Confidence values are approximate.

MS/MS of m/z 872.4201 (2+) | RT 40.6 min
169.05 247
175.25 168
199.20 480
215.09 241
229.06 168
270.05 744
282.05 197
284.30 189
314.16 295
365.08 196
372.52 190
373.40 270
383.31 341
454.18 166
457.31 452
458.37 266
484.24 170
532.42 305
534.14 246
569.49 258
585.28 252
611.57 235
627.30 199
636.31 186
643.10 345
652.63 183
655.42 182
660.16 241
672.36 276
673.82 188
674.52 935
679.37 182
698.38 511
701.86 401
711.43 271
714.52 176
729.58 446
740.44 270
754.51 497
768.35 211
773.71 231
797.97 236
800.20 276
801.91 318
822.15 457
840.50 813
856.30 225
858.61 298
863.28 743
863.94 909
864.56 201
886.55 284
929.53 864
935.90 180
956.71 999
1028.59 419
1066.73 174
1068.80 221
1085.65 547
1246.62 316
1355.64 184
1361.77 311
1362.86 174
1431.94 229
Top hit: TPAIDAM(ox)VAEGNTPANR
Assignment confidence: 0.99
Elemental formula: C71H118N22O27S; Backbone bonds with an ion: 12 of 16; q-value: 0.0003; Measured neutral mass: 1742.826 Da
Peak identities:
y1+: 175.25
y4+: 457.31
y6+: 672.36
y7+: 729.58
y9+: 929.53
y10+: 1028.59
y12+: 1246.62
y13+: 1361.77
y15++: 773.71
y16++: 822.15
b2+: 199.20
b4+: 383.31
b6+: 569.49
b9+: 886.55
y6-NH3+: 655.42
y7-H2O+: 711.43
b7-H2O+: 698.38
precursor-H2O++: 863.28
y13+ isotope: 1362.86

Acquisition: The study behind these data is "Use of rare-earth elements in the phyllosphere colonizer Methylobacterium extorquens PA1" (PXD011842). Species sampled: Methylorubrum extorquens PA1. Experimental condition: strain: PA1; material: bacterial cells. Protease used: trypsin. Instrument used: Orbitrap Fusion. Fragmentation used: HCD. MS2 resolution: low (0.5 m/z tolerance).